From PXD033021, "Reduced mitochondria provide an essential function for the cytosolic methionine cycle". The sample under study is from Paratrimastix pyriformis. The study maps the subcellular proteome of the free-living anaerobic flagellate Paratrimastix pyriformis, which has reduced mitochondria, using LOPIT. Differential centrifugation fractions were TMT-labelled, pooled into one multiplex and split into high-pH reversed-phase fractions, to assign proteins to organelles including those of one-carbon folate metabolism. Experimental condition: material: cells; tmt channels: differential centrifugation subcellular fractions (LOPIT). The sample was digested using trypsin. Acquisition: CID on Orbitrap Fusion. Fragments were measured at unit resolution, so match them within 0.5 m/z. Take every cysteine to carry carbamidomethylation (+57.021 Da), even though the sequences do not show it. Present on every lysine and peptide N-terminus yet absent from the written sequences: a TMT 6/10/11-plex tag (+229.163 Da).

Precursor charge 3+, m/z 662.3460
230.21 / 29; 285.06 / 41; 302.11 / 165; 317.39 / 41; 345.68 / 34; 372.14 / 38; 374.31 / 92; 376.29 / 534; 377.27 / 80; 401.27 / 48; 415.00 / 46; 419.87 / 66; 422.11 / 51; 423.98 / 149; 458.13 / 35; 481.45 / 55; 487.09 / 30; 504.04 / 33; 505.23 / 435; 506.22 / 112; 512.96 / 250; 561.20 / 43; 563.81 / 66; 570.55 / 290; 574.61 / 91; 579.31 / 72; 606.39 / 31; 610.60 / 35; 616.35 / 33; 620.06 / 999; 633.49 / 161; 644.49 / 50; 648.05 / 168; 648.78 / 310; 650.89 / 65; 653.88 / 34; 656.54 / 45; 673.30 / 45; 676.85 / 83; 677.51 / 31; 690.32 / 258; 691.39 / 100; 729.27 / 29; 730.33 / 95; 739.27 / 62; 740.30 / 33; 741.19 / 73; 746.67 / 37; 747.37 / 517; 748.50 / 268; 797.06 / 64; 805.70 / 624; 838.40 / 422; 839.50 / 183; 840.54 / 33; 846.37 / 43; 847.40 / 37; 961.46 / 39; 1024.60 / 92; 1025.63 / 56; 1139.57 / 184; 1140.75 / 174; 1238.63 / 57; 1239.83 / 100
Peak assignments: 376.29 = y(1) +K | 505.23 = y(2) +E | 633.49 = y(3) +Q | 317.39 = y(3)++ | 690.32 = y(4) +G | 345.68 = y(4)++ | 747.37 = y(5) +G | 374.31 = y(5)++ | 846.37 = y(6) +V | 423.98 = y(6)++ | 961.46 = y(7) +D | 481.45 = y(7)++ | 574.61 = y(8)++ +W | 579.31 = b(3) +TTF | 739.27 = b(4) +C | 838.40 = b(5) +V | 1024.60 = b(6) +W | 512.96 = b(6)++ | 1139.57 = b(7) +D | 570.55 = b(7)++ | 1238.63 = b(8) +V | 620.06 = b(8)++ | 648.78 = b(9)++ +G | 676.85 = b(10)++ +G | 805.70 = b(12)++ +QE | 616.35 = y(3)-NH3 | 673.30 = y(4)-NH3 | 730.33 = y(5)-NH3 | 656.54 = precursor-H2O+++ | 377.27 = y(1) M+1 | 506.22 = y(2) M+1 | 691.39 = y(4) M+1 | 740.30 = b(4) M+1 | 748.50 = y(5) M+1 | 839.50 = b(5) M+1 | 1025.63 = b(6) M+1
Best candidate: TTFCVWDVGGQEK (near certain)
PTMs: only the fixed ones
Molecular formula: C83[13C]8H139N19[15N]2O26S
Error: +1.6 ppm
Backbone bonds with an ion: 10 of 12
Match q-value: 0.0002
From protein: ADP-ribosylation factor 1 (PAPYR_5958, A0ABQ8UJ82)
Species: Paratrimastix pyriformis
Neutral mass: 1984.016 Da